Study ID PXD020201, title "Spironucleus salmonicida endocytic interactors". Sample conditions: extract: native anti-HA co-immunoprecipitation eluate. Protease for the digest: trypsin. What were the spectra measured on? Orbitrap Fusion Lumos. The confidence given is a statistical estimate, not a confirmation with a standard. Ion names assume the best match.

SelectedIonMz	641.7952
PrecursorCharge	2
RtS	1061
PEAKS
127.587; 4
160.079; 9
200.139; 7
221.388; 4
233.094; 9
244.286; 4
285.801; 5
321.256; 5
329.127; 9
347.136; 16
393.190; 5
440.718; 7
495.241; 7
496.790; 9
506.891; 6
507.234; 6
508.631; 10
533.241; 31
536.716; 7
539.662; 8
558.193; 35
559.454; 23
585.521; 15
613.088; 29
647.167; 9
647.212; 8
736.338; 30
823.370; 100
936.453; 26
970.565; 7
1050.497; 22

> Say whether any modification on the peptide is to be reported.
No reportable modification.

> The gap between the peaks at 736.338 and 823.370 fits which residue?
A gap of 87.032 fits serine (S), residue mass 87.032.

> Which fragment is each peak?
823.370  y7
736.338  y6
936.453  y8
1050.497  y9
347.136  b3
329.127  b3-H2O
233.094  b2
507.234  y4
393.190  y3

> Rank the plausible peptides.
MTNLSTQNMSR
Reliability: 99%

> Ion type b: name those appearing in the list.
b2 and b3.

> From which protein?
Uncharacterized protein (SS50377_16650, V6LH23), residues 318 to 328.